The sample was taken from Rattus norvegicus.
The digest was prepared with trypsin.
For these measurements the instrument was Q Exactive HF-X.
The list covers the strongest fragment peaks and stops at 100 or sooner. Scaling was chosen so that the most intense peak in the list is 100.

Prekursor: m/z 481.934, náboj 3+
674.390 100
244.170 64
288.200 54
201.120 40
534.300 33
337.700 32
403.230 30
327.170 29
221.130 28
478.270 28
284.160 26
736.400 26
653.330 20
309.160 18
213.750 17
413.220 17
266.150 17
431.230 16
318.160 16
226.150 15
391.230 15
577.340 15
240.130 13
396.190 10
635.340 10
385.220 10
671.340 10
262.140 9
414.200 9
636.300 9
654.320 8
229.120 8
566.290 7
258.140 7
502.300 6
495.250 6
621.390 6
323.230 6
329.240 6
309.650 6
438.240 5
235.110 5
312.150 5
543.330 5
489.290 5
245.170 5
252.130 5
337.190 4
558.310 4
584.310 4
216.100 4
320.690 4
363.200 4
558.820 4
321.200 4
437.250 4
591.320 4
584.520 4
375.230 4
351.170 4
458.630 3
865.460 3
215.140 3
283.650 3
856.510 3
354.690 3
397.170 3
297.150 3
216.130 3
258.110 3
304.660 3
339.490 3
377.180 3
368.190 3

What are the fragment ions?
y2+ = 244.17, b5-H2O++ = 283.65, b6-H2O++ = 327.17, b3-H2O+ = 337.19, y6++ = 337.70, int. PTQS = 414.20, int. PVSF = 431.23, b4-H2O+ = 438.24, y4+ = 478.27, b5-H2O+ = 566.29, y5+ = 577.34, b5+ = 584.31, b6-H2O+ = 653.33, b6-NH3+ = 654.32, b6+ = 671.34, y6+ = 674.39

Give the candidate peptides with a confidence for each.
1) EKPTQSVPVSFPK	0.99

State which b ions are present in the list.
b5 and b6.